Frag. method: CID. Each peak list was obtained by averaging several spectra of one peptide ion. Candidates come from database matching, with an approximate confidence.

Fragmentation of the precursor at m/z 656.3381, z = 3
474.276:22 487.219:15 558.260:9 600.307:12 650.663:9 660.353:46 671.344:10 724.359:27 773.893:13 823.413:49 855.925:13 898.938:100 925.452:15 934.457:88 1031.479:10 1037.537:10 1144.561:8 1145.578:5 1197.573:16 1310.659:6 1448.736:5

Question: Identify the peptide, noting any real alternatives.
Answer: VASYVHLC[+57.0215]TLYWWLR (99%)

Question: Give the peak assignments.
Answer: 474.276 is y3 | 660.353 is y4 | 823.413 is y5 | 1037.537 is y7 | 1197.573 is y8 | 1310.659 is y9 | 724.359 is y10^2+ | 773.893 is y11^2+ | 898.938 is y13^2+ | 934.457 is y14^2+ | 1031.479 is b9 | 1144.561 is b10 | 925.452 is y14-H2O^2+ | 487.219 is int. SYVH | 1145.578 is b10 isotope

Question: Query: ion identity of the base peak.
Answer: The ion at m/z 898.938 is y13^2+, corresponding to the last 13 residues (SYVHLCTLYWWLR), charge 2+.

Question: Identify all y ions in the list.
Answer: y3, y4, y5, y7, y8, y9, y10, y11, y13 and y14.

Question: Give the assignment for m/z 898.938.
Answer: Assignment for m/z 898.938: y13^2+, i.e. the last 13 residues (SYVHLCTLYWWLR), charge 2+.